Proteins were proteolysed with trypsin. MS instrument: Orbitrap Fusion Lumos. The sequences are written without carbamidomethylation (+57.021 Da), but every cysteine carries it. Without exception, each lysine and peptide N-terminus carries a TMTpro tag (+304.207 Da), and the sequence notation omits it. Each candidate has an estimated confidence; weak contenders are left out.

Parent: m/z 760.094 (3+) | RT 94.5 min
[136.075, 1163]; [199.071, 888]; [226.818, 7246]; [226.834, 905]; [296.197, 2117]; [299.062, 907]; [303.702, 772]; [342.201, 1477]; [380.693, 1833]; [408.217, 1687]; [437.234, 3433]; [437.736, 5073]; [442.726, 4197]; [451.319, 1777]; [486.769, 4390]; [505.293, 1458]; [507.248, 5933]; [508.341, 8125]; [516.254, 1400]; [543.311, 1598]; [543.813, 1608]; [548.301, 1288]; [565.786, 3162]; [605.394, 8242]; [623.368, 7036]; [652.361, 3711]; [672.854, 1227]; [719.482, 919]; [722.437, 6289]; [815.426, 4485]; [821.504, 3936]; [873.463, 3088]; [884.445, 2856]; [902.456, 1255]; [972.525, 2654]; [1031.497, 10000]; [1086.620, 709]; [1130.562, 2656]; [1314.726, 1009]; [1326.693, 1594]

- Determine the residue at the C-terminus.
  That is lysine (K).

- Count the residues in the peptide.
  Residues: 15.

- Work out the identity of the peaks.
  451.319: y1 +K, 508.341: y2 +G, 623.368: y3 +D, 722.437: y4 +V, 821.504: y5 +V, 505.293: b2 +AE, 652.361: b3 +F, 815.426: b4 +Y, 902.456: b5 +S, 1031.497: b6 +E, 1130.562: b7 +V, 884.445: b5-H2O, 1326.693: b9-H2O, 342.201: int EVL, 136.075: immonium Y

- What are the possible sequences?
  AEFYSEVLTIVVDGK
Certainty: strong, 90%